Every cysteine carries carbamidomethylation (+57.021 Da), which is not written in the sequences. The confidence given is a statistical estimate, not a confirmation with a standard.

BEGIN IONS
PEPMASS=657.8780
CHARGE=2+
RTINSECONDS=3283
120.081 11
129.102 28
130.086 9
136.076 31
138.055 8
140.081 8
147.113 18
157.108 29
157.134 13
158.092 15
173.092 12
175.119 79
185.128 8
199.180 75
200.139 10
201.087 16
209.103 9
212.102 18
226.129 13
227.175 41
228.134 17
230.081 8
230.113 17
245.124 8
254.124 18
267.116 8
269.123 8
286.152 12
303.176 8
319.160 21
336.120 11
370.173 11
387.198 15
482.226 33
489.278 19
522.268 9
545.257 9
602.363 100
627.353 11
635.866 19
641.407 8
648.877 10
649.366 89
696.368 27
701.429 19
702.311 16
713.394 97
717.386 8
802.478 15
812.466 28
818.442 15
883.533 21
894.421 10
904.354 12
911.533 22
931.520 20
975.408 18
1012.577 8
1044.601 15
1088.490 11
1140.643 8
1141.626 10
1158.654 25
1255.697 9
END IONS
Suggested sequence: RNLLTDVVTQR (99%)
Calculated mass: 1313.7415 Da
Matched intensity: 64%
Cleavages seen: 10 of 10
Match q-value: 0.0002
Neutral mass: 1313.741 Da
Order not shown by the fragments: none
Fragment annotation: y1-H2O at 157.108 | y1-NH3 at 158.092 | y1 at 175.119 | int(LL-CO) at 199.180 | int(NL-CO) at 200.139 | int(TQ-H2O) at 212.102 | int(LL) at 227.175 | int(NL) at 228.134 | int(TQ) at 230.113 | b2-NH3 at 254.124 | y2-NH3 at 286.152 | y2 at 303.176 | y3-NH3 at 387.198 | y5 at 602.363 | prec-H2O^2 at 648.877 | prec-NH3^2 at 649.366 | b6-NH3 at 696.368 | b6 at 713.394 | y6 at 717.386 | b7 at 812.466 | y7 at 818.442 | a8 at 883.533 | b8 at 911.533 | y8 at 931.520 | b9 at 1012.577 | y9 at 1044.601 | b10 at 1140.643 | y10-NH3 at 1141.626 | y10 at 1158.654

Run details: Enzymatic digestion was performed using trypsin. Instrument of acquisition: Q Exactive.